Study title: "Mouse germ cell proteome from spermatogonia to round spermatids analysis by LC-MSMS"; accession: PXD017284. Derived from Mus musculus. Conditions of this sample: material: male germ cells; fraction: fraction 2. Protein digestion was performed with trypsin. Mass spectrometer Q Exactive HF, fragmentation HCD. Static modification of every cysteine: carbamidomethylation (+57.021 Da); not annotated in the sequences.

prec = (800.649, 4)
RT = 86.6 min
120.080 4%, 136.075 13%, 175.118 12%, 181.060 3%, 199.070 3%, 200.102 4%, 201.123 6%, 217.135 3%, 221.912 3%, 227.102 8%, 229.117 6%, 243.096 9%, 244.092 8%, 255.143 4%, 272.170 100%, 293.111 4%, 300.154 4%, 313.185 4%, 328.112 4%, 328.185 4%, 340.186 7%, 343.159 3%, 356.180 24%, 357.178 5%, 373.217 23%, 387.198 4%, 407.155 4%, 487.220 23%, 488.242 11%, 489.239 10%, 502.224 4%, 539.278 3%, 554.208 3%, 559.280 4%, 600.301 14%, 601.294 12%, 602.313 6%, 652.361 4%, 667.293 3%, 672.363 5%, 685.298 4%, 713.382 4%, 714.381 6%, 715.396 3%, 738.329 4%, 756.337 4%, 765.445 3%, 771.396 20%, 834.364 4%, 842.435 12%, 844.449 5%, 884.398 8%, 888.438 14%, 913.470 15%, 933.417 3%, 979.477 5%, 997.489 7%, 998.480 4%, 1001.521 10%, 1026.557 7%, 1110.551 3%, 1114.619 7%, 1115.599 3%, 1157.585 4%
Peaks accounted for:
- 175.118: y1 +R
- 272.170: y2 +P
- 387.198: y3 +D
- 502.224: y4 +D
- 601.294: y5 +V
- 714.381: y6 +L
- 771.396: y7 +G
- 842.435: y8 +A
- 913.470: y9 +A
- 1026.557: y10 +I
- 1157.585: y11 +M
- 685.298: b6
- 756.337: b7 +A
- 884.398: b8 +Q
- 997.489: b9 +L
- 1110.551: b10 +L
- 255.143: y2-NH3
- 199.070: b2-H2O
- 328.112: b3-H2O
- 554.208: b5-H2O
- 667.293: b6-H2O
- 738.329: b7-H2O
- 979.477: b9-H2O
- 200.102: int(AQ)
- 227.102: int(EP)
- 244.092: int(DQ)
- 293.111: int(YE)
- 313.185: int(LAQ)
- 328.185: int(LVD)
- 340.186: int(PEL)
- 343.159: int(VDQ)
- 357.178: int(DQI)
- 407.155: int(YEN)
- 539.278: int(PELAQ)
- 652.361: int(PELAQL)
- 136.075: Imm-Y
Putative peptide: ESEPELAQLLVDQIYENAMIAAGLVDDPR, probability 0.99
Modifications: none; Formula: C139H223N35O49S; Theoretical neutral mass: 3198.5755 Da; Explained intensity: 59%; Bond coverage: 16 of 28; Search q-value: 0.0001; From protein: Heat shock protein 75 kDa, mitochondrial (Trap1, Q9CQN1); Species: Mus musculus; Observed mass: 3198.567 Da